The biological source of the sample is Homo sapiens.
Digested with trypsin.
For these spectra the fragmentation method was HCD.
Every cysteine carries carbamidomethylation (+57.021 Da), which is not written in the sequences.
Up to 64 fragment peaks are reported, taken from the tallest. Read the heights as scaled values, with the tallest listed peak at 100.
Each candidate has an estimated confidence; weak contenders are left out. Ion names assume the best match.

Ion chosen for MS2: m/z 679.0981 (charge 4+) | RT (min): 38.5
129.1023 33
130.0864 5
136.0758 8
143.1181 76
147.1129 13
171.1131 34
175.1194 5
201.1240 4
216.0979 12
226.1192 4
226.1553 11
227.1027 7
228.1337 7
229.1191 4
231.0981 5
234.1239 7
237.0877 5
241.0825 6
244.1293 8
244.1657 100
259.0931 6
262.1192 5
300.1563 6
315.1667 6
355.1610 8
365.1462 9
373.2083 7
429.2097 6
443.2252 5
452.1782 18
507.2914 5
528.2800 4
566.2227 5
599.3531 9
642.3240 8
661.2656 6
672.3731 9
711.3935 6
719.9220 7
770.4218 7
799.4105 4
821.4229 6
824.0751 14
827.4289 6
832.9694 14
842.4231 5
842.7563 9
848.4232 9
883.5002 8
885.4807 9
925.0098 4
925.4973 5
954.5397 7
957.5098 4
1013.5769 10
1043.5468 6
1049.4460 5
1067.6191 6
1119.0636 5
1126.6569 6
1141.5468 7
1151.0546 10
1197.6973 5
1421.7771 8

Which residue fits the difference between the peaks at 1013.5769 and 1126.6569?
Difference 113.0800, in line with leucine or isoleucine (L/I) (residue mass 113.0841).

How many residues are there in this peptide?
24 amino acid residues.

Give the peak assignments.
| m/z | ion |
|---|---|
| 244.1657 | y2 |
| 143.1181 | a2 |
| 171.1131 | b2 |
| 129.1023 | y1-H2O |
| 832.9694 | y15²⁺ |
| 824.0751 | b22³⁺ |
| 147.1129 | y1 |
| 226.1553 | y2-H2O |
| 1013.5769 | y9 |
| 599.3531 | y11²⁺ |
| 672.3731 | y6 |
| 848.4232 | y22³⁺ |
| 885.4807 | y8 |
| 883.5002 | y16²⁺ |
| 244.1293 | y4²⁺ |
| 355.1610 | internal-PEQ |
| 719.9220 | y13²⁺ |
| 227.1027 | internal-PE |
| 1126.6569 | y10 |
| 241.0825 | internal-EE-H2O |
| 259.0931 | internal-EE |
| 429.2097 | internal-GKQD |
| 300.1563 | b3 |
| 130.0864 | y1-NH3 |
| 1049.4460 | b9 |
| 1197.6973 | y11 |
| 507.2914 | y9²⁺ |
| 231.0981 | internal-EE-CO |
| 201.1240 | internal-VE-CO |
| 229.1191 | internal-VE |

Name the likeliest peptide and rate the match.
AVEEEDKM(ox)TPEQLAIKNVGKQDPK
Estimated probability: 0.99

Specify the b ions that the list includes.
b2, b3, b9 and b22.

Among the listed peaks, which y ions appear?
y1, y2, y4, y6, y8, y9, y10, y11, y13, y15, y16 and y22.

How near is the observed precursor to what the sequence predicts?
The m/z should be 679.0983 in theory, so the error is -0.3 ppm.

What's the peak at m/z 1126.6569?
m/z 1126.6569, ion y10, the last 10 residues (IKNVGKQDPK), charge 1+.